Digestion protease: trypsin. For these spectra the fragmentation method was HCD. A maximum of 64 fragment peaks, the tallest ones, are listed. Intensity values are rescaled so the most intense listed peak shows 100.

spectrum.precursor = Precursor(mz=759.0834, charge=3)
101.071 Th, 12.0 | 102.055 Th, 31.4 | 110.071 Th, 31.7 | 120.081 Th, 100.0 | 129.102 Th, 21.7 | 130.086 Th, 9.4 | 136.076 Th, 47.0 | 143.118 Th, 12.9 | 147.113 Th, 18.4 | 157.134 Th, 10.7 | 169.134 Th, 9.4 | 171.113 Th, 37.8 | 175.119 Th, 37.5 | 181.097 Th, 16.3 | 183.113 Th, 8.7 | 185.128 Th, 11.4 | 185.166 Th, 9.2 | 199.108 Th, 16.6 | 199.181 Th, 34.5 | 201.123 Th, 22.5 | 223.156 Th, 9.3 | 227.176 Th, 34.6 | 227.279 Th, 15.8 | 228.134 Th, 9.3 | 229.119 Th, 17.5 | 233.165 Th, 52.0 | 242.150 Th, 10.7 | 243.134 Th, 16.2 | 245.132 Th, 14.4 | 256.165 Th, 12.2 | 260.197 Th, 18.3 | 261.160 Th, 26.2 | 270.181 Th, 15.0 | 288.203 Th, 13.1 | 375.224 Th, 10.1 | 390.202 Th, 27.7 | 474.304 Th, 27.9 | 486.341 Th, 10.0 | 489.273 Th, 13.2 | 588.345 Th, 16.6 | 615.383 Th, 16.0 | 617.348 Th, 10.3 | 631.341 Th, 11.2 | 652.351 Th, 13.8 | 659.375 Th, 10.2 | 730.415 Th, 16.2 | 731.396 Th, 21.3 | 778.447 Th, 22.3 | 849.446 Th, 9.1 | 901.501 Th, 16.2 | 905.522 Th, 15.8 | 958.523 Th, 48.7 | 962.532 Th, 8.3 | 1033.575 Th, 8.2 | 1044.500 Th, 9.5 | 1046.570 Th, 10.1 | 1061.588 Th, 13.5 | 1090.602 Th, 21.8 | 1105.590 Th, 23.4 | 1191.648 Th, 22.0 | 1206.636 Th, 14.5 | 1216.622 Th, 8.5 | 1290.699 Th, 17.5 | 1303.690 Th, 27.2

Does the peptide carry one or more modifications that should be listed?
Negative.

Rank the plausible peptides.
FIEVVAALEPTFGGINLEDIK
Confidence: confident
Runners-up: none found

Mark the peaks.
102.055	imm E
120.081	imm F
129.102	y1-H2O
130.086	y1-NH3
147.113	y1
228.134	int. GGI
233.165	a2
242.150	int. VAA
256.165	int. AAL
260.197	y2
261.160	b2
270.181	int. VVA
375.224	y3
390.202	b3
489.273	b4
588.345	b5
617.348	y5
652.351	y12++
659.375	b6
730.415	b7
731.396	y6
901.501	y8
958.523	y9
1105.590	y10
1206.636	y11
1303.690	y12

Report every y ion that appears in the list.
y1, y2, y3, y5, y6, y8, y9, y10, y11 and y12.

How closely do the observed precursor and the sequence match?
The computed m/z is 759.0789; the error is therefore +6.0 ppm.